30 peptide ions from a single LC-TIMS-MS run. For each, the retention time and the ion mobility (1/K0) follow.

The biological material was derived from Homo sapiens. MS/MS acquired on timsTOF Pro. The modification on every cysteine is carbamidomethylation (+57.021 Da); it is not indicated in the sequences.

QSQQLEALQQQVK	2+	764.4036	42.2	1.033
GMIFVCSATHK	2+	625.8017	36.9	0.939
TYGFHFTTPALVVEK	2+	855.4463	68.5	1.112
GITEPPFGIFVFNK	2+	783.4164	93.9	1.026
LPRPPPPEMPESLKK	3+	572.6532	41.9	0.890
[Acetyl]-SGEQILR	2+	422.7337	55.6	0.796
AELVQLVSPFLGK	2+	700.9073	89.2	0.967
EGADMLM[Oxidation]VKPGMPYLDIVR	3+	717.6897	80.4	0.892
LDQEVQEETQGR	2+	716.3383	26.9	0.960
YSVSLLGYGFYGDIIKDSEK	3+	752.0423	86.6	0.925
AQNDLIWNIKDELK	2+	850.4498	68.3	1.164
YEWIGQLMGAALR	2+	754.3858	91.5	1.012
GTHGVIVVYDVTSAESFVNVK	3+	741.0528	75.7	0.917
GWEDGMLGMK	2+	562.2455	61.1	0.889
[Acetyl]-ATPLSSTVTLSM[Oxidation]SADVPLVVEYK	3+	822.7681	72.7	1.104
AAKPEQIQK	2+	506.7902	0.1	0.838
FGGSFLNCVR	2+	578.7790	54.9	0.875
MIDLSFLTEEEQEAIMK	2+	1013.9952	76.3	1.174
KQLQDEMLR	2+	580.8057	28.9	0.916
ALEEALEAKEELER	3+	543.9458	48.8	0.850
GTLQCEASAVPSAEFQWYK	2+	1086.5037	71.4	1.210
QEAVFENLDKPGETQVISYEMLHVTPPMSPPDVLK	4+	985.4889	92.9	0.943
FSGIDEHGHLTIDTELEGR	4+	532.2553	55.8	0.838
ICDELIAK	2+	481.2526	37.5	0.844
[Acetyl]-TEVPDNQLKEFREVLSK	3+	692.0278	69.0	0.925
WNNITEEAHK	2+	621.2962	25.9	0.919
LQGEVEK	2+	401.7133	8.2	0.786
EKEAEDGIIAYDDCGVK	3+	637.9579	43.8	0.888
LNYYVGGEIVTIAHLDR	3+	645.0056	75.7	0.950
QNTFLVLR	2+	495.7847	54.5	0.848